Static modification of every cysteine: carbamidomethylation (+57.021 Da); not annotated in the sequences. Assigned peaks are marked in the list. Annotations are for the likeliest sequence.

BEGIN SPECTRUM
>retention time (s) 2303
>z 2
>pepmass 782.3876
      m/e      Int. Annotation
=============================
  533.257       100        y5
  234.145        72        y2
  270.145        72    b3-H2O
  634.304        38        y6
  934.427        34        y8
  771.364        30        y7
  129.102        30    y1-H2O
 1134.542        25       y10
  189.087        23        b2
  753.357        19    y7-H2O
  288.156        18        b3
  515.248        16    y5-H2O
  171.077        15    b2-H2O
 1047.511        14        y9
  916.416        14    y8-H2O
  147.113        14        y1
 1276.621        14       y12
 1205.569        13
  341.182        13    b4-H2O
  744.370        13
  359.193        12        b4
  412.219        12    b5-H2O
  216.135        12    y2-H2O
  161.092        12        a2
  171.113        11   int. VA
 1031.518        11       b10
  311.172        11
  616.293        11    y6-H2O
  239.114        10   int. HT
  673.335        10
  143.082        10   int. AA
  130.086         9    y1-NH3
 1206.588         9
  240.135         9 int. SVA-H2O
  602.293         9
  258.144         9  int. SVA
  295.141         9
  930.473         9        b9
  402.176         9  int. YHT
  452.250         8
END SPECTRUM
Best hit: TSVAASLYHTPSDSK
Confidence: very high
Lower-ranked matches: none close
PTMs: none
Elemental formula: C67H106N18O25
Monoisotopic mass: 1562.7577 Da
Explained intensity: 90%
Bonds covered: 11 of 14
Species: Homo sapiens
Precursor neutral mass: 1562.761 Da
Residues whose order the peaks leave open: T1-S2, P11-D13

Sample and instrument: This one is from Homo sapiens. Digestion of the proteins employed trypsin. Note that fragmentation was by HCD.